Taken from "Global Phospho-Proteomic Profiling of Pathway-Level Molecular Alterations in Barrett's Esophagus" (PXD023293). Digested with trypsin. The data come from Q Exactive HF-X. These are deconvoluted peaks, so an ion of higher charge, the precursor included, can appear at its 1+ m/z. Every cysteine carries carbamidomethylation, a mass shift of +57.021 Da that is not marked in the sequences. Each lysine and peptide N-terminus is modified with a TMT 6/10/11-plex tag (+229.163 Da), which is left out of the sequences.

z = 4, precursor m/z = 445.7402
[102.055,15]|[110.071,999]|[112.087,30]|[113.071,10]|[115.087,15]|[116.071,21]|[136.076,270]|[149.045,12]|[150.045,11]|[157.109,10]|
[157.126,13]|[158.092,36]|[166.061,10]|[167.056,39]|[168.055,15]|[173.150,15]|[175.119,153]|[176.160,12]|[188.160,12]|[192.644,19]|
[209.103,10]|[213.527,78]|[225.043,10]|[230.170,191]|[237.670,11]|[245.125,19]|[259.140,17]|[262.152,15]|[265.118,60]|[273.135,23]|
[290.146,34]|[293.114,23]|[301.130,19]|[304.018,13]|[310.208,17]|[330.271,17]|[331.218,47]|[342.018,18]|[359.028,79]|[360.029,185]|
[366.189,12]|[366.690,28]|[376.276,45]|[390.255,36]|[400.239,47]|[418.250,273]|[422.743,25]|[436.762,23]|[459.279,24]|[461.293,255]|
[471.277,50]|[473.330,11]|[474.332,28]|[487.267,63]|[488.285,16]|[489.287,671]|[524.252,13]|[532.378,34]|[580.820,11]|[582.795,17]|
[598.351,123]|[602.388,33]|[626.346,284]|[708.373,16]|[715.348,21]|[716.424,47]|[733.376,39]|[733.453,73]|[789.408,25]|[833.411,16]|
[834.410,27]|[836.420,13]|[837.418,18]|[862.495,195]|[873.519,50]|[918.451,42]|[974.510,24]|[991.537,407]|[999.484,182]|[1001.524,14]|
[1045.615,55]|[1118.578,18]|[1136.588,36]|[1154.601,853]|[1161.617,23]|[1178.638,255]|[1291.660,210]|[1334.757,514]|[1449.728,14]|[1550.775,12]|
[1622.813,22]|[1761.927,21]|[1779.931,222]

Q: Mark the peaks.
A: immonium H = 110.071; y7 = 1154.601; b3 = 489.287; y6 = 991.537; b4 = 626.346; b2 = 418.250; immonium Y = 136.076; a3 = 461.293; parent = 1779.931; y8 = 1291.660; y5 = 862.495; intact tag = 230.170; y1 = 175.119; a4 = 598.351; y4 = 733.453; y6-H2O++ = 487.267; internal-YE-CO = 265.118; b3-H2O = 471.277; b1 = 331.218; y4-NH3 = 716.424; b2-H2O = 400.239; b6 = 918.451; a2 = 390.255; y7-H2O = 1136.588; y1-NH3 = 158.092; y3-NH3 = 602.388; immonium R-NH3 = 112.087; b5 = 789.408; y5-H2O++ = 422.743; y6-NH3 = 974.510; internal-HY-CO = 273.135; internal-YE = 293.114; y2-NH3 = 245.125; internal-HY = 301.130; y3++ = 310.208; immonium E = 102.055; y2 = 262.152; y10 = 1449.728; b7++ = 524.252; internal-AH = 209.103; y1-H2O = 157.109

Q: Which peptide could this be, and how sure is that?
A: TSAHYEENKSR
How sure: secure

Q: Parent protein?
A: Cytoplasmic FMR1-interacting protein 1 (CYFIP1, Q7L576), residues 321 to 331.

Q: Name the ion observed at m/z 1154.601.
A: The peak at m/z 1154.601 belongs to y7, i.e. the last 7 residues (YEENKSR), charge 1+.

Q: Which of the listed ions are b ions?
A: b1, b2, b3, b4, b5, b6 and b7.

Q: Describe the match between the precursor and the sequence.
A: Error 0.0 ppm vs. calculated m/z 445.7402.